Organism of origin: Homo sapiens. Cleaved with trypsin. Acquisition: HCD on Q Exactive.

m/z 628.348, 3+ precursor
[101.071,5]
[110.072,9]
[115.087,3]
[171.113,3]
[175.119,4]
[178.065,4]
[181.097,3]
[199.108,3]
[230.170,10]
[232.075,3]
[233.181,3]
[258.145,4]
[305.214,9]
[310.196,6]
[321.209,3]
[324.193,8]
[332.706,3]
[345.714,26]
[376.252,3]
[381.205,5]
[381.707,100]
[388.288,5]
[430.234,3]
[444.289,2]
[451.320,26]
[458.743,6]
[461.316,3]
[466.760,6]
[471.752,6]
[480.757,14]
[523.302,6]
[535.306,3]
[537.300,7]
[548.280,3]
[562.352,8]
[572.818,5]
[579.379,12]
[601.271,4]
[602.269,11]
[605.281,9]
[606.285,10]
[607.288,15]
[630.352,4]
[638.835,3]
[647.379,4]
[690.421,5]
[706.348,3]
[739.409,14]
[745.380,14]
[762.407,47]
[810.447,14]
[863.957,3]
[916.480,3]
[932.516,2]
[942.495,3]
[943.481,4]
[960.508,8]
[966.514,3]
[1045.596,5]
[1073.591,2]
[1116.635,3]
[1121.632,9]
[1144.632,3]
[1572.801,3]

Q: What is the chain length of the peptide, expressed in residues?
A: 11 residues in total.

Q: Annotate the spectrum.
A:
y1 451.320
y2 579.379
y3 739.409
y4 810.447
y7 1121.632
b1 461.316
b3 647.379
b3^2 324.193
b4 762.407
b4^2 381.707
b5^2 430.234
b6 960.508
b6^2 480.757
b7 1073.591
b7^2 537.300
b8 1144.632
b8^2 572.818
y2-17 562.352
b3-17 630.352
b4-17 745.380
b6-18 942.495
b6-17 943.481
b6-18^2 471.752
a6 932.516
a7 1045.596
a8 1116.635
internal-PT-28 171.113
internal-PT-18 181.097
internal-PT 199.108
internal-AC[Carbamidomethyl] 232.075
imm. Q 101.071
cleaved tag 305.214

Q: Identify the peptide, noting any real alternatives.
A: [TMTpro]-RGEDPTIAC[Carbamidomethyl]QK[TMTpro]
Conf.: 0.99

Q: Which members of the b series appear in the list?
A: b1, b3, b4, b5, b6, b7 and b8.

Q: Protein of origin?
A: N(4)-(beta-N-acetylglucosaminyl)-L-asparaginase (AGA, P20933), residues 278 to 288.

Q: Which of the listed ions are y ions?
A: y1, y2, y3, y4 and y7.

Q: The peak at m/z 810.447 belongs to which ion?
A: The peak at m/z 810.447 is the ion y4, which here means the last 4 residues (ACQK), charge 1+.